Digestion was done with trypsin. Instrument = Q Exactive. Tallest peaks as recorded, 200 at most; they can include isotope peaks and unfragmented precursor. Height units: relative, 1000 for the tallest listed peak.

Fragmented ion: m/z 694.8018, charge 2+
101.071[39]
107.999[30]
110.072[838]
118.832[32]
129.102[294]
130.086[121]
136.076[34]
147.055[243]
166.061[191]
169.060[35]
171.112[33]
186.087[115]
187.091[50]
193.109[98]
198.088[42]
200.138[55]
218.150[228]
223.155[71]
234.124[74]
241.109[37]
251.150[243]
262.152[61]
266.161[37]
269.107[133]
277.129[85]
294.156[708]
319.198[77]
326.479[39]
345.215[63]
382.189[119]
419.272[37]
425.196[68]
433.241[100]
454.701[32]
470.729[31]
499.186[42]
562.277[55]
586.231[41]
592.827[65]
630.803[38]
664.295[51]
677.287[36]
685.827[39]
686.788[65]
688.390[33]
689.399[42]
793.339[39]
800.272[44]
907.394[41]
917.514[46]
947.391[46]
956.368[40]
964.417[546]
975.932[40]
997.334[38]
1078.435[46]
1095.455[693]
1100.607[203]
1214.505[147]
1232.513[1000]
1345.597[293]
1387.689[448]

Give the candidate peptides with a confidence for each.
#1 (carb)-IHMGNC(cam)AENTAK	0.85

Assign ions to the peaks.
218.150 y2, 319.198 y3, 433.241 y4, 562.277 y5, 907.394 y8, 964.417 y9, 1095.455 y10, 1232.513 y11, 294.156 b2, 425.196 b3, 956.368 b8, 586.231 b10^2+, 130.086 y1-NH3, 200.138 y2-H2O, 947.391 y9-NH3, 1078.435 y10-NH3, 1214.505 y11-H2O, 129.102 a1, 266.161 a2, 269.107 int. HM, 110.072 H immonium